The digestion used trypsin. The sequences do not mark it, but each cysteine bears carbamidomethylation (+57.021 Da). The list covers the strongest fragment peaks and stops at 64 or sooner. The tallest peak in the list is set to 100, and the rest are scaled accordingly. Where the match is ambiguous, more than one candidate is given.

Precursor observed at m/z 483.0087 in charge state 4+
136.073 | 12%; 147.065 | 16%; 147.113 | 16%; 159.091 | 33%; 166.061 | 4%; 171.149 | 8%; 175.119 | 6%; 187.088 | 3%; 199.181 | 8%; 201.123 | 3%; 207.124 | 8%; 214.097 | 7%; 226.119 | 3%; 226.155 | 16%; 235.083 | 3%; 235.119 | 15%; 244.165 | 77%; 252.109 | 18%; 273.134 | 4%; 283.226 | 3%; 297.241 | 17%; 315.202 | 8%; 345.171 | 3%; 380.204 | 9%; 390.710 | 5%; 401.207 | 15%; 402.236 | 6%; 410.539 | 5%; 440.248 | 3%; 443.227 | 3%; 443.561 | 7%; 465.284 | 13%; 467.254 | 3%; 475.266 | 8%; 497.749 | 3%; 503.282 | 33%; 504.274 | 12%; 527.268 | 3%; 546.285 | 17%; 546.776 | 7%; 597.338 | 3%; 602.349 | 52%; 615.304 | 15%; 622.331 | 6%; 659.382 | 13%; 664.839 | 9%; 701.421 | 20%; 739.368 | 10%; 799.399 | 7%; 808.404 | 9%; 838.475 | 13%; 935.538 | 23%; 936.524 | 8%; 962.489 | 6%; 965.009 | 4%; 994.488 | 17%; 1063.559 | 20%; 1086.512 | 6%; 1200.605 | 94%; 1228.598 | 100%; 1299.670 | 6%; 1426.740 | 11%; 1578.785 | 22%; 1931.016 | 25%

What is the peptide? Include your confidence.
1. HNKLEWWPHVVTSAPK (firm)

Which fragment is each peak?
- 147.113: y1
- 244.165: y2
- 315.202: y3
- 402.236: y4
- 503.282: y5
- 602.349: y6
- 701.421: y7
- 838.475: y8
- 935.538: y9
- 252.109: b2
- 380.204: b3
- 622.331: b5
- 808.404: b6
- 994.488: b7
- 497.749: b7 2+
- 1228.598: b9
- 443.227: b10 3+
- 1426.740: b11
- 226.155: y2-H2O
- 235.083: b2-NH3
- 799.399: b13-NH3 2+
- 1200.605: a9
- 965.009: parent 2+
- 201.123: internal-VT
- 207.124: internal-PH-CO
- 235.119: internal-PH
- 159.091: Imm-W